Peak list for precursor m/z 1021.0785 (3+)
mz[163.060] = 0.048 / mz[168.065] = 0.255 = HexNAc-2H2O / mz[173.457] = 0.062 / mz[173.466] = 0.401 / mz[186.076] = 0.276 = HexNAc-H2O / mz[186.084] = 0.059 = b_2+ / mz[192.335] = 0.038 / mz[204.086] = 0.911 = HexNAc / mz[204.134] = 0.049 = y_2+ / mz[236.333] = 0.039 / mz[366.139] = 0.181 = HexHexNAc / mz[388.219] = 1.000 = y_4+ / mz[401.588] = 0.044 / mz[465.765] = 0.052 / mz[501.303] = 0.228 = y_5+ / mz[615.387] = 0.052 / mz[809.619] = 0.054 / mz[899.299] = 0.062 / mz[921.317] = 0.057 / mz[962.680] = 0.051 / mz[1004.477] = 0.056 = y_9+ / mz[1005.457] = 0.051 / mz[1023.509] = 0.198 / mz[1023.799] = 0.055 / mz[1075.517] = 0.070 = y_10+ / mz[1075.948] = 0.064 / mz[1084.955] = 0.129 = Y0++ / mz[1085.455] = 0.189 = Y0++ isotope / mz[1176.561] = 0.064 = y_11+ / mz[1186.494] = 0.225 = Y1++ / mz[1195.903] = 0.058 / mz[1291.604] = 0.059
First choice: GQC[Carbamidomethyl]GTC[Carbamidomethyl]TN[Glycan:HexNAc2Hex3]NTADDC[Carbamidomethyl]ILPSGK [probable, 90%]
Modified residues: carbamidomethylation on C3, carbamidomethylation on C6, an N-glycan of composition HexNAc2Hex3 on N8 and carbamidomethylation on C14 | Chemical formula: C117H193N29O60S3 | Calculated monoisotopic mass: 3060.2105 Da | Bond coverage: 7 of 19

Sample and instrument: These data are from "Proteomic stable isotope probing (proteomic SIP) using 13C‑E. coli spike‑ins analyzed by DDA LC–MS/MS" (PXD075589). The sample: organism: mouse gut microbiome with Escherichia coli spike-in; material: feces peptides spiked with E. coli peptides; treatment: 13C-labeled E. coli peptide spike-in; dose: 2 atom% 13C. The proteins underwent trypsin digestion. MS instrument: Orbitrap Fusion | fragmentation: HCD.